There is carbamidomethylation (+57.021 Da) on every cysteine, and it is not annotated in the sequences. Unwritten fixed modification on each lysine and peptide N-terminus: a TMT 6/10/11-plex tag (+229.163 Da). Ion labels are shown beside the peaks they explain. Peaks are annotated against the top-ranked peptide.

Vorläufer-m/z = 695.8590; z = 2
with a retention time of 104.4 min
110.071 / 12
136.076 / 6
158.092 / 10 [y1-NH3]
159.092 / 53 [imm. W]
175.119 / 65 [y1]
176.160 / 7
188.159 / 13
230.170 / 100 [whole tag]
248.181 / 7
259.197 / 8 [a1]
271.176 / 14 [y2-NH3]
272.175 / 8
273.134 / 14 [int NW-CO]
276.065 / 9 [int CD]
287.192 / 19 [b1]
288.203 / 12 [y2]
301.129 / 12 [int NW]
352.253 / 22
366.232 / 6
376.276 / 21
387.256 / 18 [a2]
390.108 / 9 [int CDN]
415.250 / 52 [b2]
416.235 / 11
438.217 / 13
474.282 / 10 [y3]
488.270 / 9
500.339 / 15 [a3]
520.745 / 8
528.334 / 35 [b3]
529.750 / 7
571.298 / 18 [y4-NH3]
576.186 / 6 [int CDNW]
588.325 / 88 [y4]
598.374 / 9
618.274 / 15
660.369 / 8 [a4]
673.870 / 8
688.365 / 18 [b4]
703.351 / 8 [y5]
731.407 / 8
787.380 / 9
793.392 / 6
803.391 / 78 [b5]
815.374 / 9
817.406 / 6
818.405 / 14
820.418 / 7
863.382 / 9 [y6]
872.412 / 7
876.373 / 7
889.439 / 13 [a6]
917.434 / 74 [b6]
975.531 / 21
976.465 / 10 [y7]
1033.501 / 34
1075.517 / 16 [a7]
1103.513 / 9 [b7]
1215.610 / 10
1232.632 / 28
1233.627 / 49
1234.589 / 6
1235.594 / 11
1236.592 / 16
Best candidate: GQLCDNWIR, very strong, 99%
Modifications: only the fixed ones | Molecular formula: C57[13C]4H96N17[15N]O17S | Theoretical neutral mass: 1389.7026 Da | Cleavages seen: 8 of 8 | Residues whose order the peaks leave open: none

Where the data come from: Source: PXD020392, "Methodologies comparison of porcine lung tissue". Taxonomy: Sus scrofa domesticus. The sample: material: lung tissue; tmt mix: control and hydrogen sulfide inhalation lung samples; fraction: fraction 4. Digestion of the proteins employed trypsin. Fragment spectra were generated by HCD and measured on Orbitrap Fusion Lumos.